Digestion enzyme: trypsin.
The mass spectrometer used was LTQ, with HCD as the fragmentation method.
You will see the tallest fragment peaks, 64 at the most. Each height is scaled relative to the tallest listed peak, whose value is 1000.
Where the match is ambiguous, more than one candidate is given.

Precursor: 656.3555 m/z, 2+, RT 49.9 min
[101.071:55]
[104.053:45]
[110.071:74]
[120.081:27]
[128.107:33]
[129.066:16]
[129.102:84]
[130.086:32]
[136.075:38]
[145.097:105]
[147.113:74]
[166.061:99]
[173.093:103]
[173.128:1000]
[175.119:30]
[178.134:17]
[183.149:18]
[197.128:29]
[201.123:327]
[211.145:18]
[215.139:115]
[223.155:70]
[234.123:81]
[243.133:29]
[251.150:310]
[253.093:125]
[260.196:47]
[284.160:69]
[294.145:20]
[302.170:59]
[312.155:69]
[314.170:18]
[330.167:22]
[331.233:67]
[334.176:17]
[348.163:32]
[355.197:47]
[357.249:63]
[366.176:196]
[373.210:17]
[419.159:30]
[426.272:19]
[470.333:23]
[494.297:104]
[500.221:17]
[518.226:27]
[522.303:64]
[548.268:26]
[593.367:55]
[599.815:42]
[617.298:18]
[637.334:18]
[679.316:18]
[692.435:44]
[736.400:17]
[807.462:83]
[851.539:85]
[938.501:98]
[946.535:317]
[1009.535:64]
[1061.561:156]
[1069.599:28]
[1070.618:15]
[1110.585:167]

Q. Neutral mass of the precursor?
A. The value is 1310.696 Da, the product of (m/z − 1.00728) and 2.

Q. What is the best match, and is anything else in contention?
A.
1) LHDPLVDFLSR - 0.98

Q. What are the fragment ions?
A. 110.071 imm H; 120.081 imm F; 175.119 y1; 223.155 a2; 251.150 b2; 348.163 b3-H2O; 366.176 b3; 522.303 y4; 599.815 y10++; 637.334 y5; 736.400 y6; 946.535 y8; 1061.561 y9
Further peaks fit a co-eluting peptide: TVTAMDVVYALK, 2+, precursor 655.85. Ions: 147.113 y1; 201.123 b2; 260.196 y2; 302.170 b3; 331.233 y3; 373.210 b4; 494.297 y4; 593.367 y5; 692.435 y6; 807.462 y7; 938.501 y8; 1009.535 y9; 1110.585 y10